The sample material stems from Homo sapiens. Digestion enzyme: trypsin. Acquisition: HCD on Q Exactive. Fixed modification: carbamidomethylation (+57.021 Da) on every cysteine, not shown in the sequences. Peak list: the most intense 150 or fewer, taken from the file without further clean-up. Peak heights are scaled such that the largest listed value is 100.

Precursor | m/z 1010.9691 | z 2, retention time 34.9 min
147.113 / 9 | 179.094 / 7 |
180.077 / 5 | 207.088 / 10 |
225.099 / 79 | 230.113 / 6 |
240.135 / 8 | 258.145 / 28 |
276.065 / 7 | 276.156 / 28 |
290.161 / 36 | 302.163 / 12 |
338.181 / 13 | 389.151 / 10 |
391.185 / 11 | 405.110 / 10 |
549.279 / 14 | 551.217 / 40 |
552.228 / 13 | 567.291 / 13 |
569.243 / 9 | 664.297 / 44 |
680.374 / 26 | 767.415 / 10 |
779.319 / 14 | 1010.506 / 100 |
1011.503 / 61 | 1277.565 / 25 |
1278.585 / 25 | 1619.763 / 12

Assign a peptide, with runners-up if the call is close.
{"HSLTQISQSM(+15.99)LDLCDEK": "99%"}

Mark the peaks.
- y1, 147.113
- y2, 276.156
- y3, 391.185
- y4, 551.217
- y5, 664.297
- y6, 779.319
- b2, 225.099
- b3, 338.181
- b5, 567.291
- b6, 680.374
- b7, 767.415
- y2-H2O, 258.145
- y11-CH4SO, 1277.565
- y14-CH4SO, 1619.763
- b2-H2O, 207.088
- b5-H2O, 549.279
- int. TQ, 230.113
- int. CD, 276.065
- int. DLC, 389.151
- int. CDE, 405.110